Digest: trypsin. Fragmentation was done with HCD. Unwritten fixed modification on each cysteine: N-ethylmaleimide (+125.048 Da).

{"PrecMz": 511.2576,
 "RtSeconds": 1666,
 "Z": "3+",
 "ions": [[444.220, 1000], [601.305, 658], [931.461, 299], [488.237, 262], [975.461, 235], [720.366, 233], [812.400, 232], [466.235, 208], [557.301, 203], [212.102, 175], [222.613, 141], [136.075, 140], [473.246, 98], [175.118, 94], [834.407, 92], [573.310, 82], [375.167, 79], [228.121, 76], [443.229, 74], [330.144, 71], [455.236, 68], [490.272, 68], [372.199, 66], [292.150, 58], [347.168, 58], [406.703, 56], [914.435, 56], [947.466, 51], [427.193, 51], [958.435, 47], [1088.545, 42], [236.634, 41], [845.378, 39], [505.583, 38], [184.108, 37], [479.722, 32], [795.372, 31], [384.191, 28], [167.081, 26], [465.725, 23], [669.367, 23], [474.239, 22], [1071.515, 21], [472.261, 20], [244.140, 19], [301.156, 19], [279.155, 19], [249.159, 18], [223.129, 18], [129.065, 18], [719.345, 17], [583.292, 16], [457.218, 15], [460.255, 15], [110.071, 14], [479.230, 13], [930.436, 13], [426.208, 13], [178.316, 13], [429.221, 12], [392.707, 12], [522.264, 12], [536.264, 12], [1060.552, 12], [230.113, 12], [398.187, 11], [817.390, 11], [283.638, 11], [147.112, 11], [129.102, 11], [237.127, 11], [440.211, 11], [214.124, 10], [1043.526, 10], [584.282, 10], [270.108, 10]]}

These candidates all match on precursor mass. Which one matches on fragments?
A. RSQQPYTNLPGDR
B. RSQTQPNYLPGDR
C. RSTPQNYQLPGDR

B, RSQTQPNYLPGDR. b and y ions with a match: 11 for A, 21 for B and 10 for C.

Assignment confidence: 99%
Annotation: 444.220 -> y4, 601.305 -> b5, 931.461 -> y8, 488.237 -> b8++, 975.461 -> b8, 720.366 -> y6, 812.400 -> b7, 466.235 -> y8++, 557.301 -> y5, 212.102 -> internal-PN, 222.613 -> y4++, 136.075 -> imm. Y, 473.246 -> b4, 175.118 -> y1, 834.407 -> y7, 573.310 -> a5, 375.167 -> internal-PNY, 228.121 -> b4-H2O++, 330.144 -> y3-NH3, 455.236 -> b4-H2O, 372.199 -> b3, 292.150 -> b5-H2O++, 347.168 -> y3, 406.703 -> b7++, 914.435 -> y8-NH3, 947.466 -> a8, 427.193 -> y4-NH3, 958.435 -> b8-NH3, 1088.545 -> b9, 505.583 -> precursor-NH3+++, 184.108 -> internal-PN-CO, 479.722 -> b8-NH3++, 795.372 -> b7-NH3, 1071.515 -> b9-NH3, 244.140 -> b2, 301.156 -> b5++, 279.155 -> y5++, 583.292 -> b5-H2O, 479.230 -> b8-H2O++, 426.208 -> y4-H2O, 536.264 -> b9-NH3++, 1060.552 -> a9, 230.113 -> internal-QT, 398.187 -> b7-NH3++, 817.390 -> y7-NH3, 237.127 -> b4++, 584.282 -> b5-NH3, 270.108 -> internal-PGD